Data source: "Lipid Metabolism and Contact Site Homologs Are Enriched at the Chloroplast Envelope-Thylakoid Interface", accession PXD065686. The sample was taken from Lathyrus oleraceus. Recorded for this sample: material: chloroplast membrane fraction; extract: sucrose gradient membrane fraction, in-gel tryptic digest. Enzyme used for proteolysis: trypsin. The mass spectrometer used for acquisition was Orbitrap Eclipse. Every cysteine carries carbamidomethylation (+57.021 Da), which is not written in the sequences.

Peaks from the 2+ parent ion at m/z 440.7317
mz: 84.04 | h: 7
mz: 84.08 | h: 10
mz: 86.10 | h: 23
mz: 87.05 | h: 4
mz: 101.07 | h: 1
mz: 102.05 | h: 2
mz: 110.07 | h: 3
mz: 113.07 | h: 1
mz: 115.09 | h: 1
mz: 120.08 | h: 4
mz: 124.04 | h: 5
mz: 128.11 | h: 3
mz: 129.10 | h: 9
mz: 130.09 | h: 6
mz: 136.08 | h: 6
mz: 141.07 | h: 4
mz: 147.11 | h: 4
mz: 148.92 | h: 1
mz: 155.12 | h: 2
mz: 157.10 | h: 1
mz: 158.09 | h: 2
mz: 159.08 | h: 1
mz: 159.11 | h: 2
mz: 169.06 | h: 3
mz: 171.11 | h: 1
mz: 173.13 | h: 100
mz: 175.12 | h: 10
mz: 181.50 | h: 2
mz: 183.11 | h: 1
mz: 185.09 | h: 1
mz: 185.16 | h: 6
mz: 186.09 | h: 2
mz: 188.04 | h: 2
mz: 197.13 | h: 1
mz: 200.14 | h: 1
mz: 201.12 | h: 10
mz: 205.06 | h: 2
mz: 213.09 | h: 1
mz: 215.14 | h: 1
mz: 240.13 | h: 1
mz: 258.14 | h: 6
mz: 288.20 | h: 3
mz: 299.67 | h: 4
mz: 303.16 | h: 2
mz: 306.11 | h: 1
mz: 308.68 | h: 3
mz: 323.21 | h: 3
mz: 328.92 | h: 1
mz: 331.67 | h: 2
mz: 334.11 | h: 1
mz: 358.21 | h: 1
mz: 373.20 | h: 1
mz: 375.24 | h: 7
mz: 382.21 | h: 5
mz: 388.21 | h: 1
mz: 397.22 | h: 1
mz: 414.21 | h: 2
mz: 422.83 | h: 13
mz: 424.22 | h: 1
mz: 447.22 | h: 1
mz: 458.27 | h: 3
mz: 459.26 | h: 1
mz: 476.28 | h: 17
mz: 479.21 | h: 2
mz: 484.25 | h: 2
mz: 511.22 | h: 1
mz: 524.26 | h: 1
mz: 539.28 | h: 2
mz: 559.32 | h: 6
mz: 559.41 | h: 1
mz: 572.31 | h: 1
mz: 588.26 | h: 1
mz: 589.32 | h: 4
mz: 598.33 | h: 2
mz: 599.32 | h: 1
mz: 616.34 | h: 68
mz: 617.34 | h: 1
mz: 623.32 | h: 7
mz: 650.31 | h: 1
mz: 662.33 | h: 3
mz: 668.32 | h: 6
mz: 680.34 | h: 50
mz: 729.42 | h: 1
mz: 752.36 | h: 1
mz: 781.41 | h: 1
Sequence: SLGM(ox)TSIR
Confidence in the match: 0.99
Runners-up: -
Mass error: +0.5 ppm; Bond coverage: 7 of 7; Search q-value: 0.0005; Protein's organism: Pisum sativum; Measured neutral mass: 879.449 Da; Order not shown by the fragments: none
Peak labels:
ion	m/z
immonium L/I	86.10
y1-NH3	158.09
internal-LG	171.11
a2	173.13
y1	175.12
b2-H2O	183.11
b2	201.12
internal-GM(ox)	205.06
b3-H2O	240.13
b3	258.14
y2	288.20
y5-H2O 2+	303.16
y6-H2O 2+	331.67
y3-NH3	358.21
y3	375.24
y7-H2O 2+	388.21
y7 2+	397.22
y4-H2O	458.27
y4-NH3	459.26
y4	476.28
y5-CH4SO	559.32
y6-CH4SO	616.34
y5	623.32
y6-H2O	662.33
y6	680.34
y7-CH4SO	729.42